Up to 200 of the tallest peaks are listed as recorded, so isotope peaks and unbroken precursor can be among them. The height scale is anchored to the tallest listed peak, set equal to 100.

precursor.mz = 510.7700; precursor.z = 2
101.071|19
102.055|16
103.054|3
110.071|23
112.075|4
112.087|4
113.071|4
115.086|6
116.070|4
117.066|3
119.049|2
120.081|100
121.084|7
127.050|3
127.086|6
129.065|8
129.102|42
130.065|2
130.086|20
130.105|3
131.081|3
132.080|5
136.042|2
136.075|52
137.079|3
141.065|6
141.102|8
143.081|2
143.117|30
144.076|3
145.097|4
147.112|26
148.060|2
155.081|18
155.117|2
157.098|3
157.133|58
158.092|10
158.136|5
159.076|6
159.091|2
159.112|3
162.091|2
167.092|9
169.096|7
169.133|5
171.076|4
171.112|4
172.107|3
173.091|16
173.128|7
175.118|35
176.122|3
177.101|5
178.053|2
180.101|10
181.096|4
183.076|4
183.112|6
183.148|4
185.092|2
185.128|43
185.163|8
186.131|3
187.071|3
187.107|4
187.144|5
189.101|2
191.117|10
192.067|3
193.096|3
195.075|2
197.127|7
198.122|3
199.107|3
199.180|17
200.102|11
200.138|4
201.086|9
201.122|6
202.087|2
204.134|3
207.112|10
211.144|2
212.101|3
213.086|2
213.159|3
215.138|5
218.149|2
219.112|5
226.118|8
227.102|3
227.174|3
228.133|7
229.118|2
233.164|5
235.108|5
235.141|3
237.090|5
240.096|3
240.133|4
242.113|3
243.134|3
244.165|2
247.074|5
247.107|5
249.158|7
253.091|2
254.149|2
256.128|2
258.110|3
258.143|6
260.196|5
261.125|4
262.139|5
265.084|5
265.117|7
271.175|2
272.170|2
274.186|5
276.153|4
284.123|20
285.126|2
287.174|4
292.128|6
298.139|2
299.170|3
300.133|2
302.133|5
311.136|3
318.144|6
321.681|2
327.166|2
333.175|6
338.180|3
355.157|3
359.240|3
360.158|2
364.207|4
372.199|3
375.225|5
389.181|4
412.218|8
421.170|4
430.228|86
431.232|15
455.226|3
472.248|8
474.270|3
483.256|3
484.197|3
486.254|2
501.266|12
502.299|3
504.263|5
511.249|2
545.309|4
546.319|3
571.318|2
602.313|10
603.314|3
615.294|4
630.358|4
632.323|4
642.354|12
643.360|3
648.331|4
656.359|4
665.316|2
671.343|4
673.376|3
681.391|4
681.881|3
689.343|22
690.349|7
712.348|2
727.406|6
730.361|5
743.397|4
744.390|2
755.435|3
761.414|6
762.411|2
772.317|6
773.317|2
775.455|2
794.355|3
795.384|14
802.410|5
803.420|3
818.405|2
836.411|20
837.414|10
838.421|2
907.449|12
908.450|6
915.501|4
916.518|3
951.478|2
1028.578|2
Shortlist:
* IAFSTAPGEK 0.99
Mods: none; Chemical formula: C46H73N11O15; Calculated monoisotopic mass: 1019.5288 Da; Bond coverage: 9 of 9; Order taken from the database: none
Fragment ions:
ion	m/z
y1	147.112
y2	276.153
y3	333.175
y4	430.228
y5	501.266
y6	602.313
y7	689.343
y8	836.411
y9	907.449
b2	185.128
y1-H2O	129.102
y1-NH3	130.086
y2-H2O	258.143
y4-H2O	412.218
y5-H2O	483.256
y8-H2O	818.405
a2	157.133
int. APG	226.118
int. PGE	284.123
int. TAPG	327.166
imm. E	102.055
imm. F	120.081
imm. F isotope	121.084
y1-H2O isotope	130.105
a2 isotope	158.136
b2 isotope	186.131
int. PGE isotope	285.126
y4 isotope	431.232
y6 isotope	603.314
y7 isotope	690.349
y8 isotope	837.414
y8 2nd isotope	838.421
y9 isotope	908.450

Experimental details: Proteolysis was carried out with trypsin. Mass spectrometer Q Exactive HF, fragmentation HCD.